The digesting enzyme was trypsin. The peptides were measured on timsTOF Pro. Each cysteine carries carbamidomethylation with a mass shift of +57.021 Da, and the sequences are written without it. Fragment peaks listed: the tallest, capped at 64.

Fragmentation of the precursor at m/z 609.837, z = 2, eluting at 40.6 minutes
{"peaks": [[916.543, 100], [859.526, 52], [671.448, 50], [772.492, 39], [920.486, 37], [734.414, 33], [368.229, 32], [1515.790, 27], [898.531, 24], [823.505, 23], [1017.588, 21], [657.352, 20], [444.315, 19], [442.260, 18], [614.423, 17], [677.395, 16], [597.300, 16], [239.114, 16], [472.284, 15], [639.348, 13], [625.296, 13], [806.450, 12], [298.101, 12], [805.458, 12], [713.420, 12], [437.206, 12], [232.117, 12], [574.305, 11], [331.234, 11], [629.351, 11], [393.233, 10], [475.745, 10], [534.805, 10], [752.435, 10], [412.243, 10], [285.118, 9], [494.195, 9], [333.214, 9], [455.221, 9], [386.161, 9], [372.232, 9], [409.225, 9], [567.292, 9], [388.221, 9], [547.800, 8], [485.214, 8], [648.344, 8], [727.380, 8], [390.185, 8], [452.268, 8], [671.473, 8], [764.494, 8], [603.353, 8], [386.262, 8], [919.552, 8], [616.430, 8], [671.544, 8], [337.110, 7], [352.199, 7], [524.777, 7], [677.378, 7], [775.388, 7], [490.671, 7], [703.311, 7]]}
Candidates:
  GGSTGSTGGLLAIK: 99%
Elemental formula: C51H91N15O19
Monoisotopic mass: 1217.6616 Da
Backbone bonds with an ion: 8 of 13
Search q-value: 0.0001
Protein match: Complement C8 alpha chain (c8a, A0A674AXU9)
Protein positions: 457-470
Measured neutral mass: 1217.659 Da
Order not fixed by the main ion series: G1-S3, G9-L10, A12-K14
Peak assignments: 285.118 -> b4-H2O, 331.234 -> y3, 444.315 -> y4, 614.423 -> y6, 671.448 -> y7, 772.492 -> y8, 859.526 -> y9, 898.531 -> y10-H2O, 916.543 -> y10, 1017.588 -> y11